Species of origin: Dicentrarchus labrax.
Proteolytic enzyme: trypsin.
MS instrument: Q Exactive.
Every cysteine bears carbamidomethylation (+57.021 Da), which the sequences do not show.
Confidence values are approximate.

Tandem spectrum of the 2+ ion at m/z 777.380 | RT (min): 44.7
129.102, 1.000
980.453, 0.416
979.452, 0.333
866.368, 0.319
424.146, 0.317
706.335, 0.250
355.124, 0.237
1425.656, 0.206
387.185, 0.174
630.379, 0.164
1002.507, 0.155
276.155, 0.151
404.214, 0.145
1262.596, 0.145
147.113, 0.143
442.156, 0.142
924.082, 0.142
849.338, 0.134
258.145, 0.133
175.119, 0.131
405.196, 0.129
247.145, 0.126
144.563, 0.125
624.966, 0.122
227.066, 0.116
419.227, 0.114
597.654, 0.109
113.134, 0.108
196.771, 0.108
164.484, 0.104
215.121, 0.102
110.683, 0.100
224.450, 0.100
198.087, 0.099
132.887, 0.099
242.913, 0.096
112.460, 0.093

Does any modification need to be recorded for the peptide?
The answer is no.

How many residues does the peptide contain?
12 residues.

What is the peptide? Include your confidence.
KYMEENELLQEK
Match confidence: near certain

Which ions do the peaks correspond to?
| m/z | ion |
|---|---|
| 129.102 | y1-H2O |
| 147.113 | y1 |
| 258.145 | y2-H2O |
| 276.155 | y2 |
| 387.185 | y3-NH3 |
| 404.214 | y3 |
| 405.196 | b3-H2O |
| 630.379 | y5 |
| 1002.507 | y8 |
| 1262.596 | y10 |
| 1425.656 | y11 |

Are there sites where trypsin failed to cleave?
1 missed: after K1.

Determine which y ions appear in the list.
y1, y2, y3, y5, y8, y10 and y11.